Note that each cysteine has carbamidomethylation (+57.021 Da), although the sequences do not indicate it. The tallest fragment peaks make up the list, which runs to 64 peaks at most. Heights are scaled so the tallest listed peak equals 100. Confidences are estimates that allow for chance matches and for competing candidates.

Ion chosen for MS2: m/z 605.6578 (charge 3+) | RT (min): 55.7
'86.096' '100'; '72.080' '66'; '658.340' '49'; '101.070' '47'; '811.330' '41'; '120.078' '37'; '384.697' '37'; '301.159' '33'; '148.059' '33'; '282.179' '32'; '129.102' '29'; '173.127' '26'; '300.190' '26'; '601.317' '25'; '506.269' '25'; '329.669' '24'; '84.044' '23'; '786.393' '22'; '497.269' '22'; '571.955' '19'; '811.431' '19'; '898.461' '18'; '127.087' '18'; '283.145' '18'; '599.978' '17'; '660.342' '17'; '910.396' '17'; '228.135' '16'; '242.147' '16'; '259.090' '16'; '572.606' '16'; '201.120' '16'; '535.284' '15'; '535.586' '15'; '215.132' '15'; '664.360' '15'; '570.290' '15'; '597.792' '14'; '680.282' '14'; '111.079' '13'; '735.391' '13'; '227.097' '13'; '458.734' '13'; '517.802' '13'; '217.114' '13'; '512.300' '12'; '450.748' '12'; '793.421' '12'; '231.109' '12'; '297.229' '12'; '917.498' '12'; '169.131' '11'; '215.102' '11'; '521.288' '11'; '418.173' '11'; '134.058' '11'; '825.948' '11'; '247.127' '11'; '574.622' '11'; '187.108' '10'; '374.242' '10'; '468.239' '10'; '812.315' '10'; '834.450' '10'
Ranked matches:
- EEVKPVFSLQGPEKVE, 90%
Chemical formula: C82H131N19O27 | Monoisotopic mass: 1813.9462 Da | Error: +3.0 ppm | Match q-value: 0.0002
Explained peaks: 148.059 y1 | 247.127 y2 | 601.317 y5 | 301.159 y5^2+ | 658.340 y6 | 329.669 y6^2+ | 786.393 y7 | 259.090 b2 | 458.734 b8^2+ | 834.450 b15^2+ | 384.697 y7-18^2+ | 468.239 b4-18 | 283.145 b5-18^2+ | 664.360 b6-18 | 811.431 b7-18 | 898.461 b8-18 | 506.269 b9-18^2+ | 825.948 b15-17^2+ | 599.978 precursor-17^3+ | 173.127 int. SL-28 | 201.120 int. SL | 242.147 int. LQ | 72.080 immonium V | 84.044 immonium E-18 | 86.096 immonium L/I | 101.070 immonium Q | 120.078 immonium F

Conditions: The origin of the sample is Morus alba. The sample: material: suspension culture cells; extract: total protein, phenol extraction, tryptic digest. Proteins were cut into peptides with trypsin. Spectra from 6550 iFunnel Q-TOF LC/MS, fragmentation method CID.